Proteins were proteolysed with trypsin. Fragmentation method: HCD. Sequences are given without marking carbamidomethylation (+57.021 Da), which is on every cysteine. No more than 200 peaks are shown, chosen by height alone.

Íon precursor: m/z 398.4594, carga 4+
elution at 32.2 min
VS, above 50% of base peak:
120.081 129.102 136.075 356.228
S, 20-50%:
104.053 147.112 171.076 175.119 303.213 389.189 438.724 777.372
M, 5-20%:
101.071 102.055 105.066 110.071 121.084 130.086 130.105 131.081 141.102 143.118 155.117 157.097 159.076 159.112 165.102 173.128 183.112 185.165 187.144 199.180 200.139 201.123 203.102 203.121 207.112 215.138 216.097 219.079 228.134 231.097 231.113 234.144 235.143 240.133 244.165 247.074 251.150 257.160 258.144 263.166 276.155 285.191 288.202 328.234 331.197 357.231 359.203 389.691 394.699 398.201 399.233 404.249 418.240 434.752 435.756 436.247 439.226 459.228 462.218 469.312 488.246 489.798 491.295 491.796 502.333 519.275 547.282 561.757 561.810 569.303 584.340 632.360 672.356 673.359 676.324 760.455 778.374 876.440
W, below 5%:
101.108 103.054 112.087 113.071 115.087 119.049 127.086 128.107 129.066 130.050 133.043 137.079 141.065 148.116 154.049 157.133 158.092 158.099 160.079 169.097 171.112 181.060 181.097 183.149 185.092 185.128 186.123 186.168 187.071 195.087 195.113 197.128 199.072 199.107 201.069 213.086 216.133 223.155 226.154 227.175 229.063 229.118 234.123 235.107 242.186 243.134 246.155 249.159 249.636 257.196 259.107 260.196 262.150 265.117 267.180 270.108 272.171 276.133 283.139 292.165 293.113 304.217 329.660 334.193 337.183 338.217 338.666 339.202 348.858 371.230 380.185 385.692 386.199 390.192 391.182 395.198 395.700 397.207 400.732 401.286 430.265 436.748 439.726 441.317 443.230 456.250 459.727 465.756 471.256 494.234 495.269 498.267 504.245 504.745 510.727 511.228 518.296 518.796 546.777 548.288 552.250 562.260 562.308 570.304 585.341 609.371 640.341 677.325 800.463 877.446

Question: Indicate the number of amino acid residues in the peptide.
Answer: 14 amino acid residues.

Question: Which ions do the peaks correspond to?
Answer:
m/z 175.119: y1
m/z 303.213: y2
m/z 418.240: y3
m/z 547.282: y4
m/z 676.324: y5
m/z 338.666: y5++
m/z 777.372: y6
m/z 389.189: y6++
m/z 876.440: y7
m/z 438.724: y7++
m/z 504.245: y8++
m/z 561.757: y9++
m/z 488.246: y13+++
m/z 186.123: b2
m/z 285.191: b3
m/z 356.228: b4
m/z 469.312: b5
m/z 584.340: b6
m/z 158.092: y1-NH3
m/z 329.660: y5-H2O++
m/z 380.185: y6-H2O++
m/z 169.097: b2-NH3
m/z 267.180: b3-H2O
m/z 338.217: b4-H2O
m/z 339.202: b4-NH3
m/z 226.154: b5-H2O++
m/z 101.108: a1
m/z 257.196: a3
m/z 328.234: a4
m/z 441.317: a5
m/z 228.134: int(GVA)
m/z 459.228: int(IN[+0.9840]MV)
m/z 102.055: Imm-E
m/z 104.053: Imm-M
m/z 112.087: Imm-R-NH3
m/z 304.217: y2 M+1
m/z 357.231: b4 M+1
m/z 389.691: y6++ M+1
m/z 390.192: y6++ M+2
m/z 439.226: y7++ M+1
m/z 439.726: y7++ M+2
m/z 504.745: y8++ M+1
m/z 548.288: y4 M+1
m/z 562.260: y9++ M+1
m/z 585.341: b6 M+1
m/z 677.325: y5 M+1
m/z 778.374: y6 M+1
m/z 877.446: y7 M+1

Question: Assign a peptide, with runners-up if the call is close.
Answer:
- KGVAIN[+0.9840]MVTEEDKR - 0.99

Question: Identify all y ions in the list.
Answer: y1, y2, y3, y4, y5, y6, y7, y8, y9 and y13.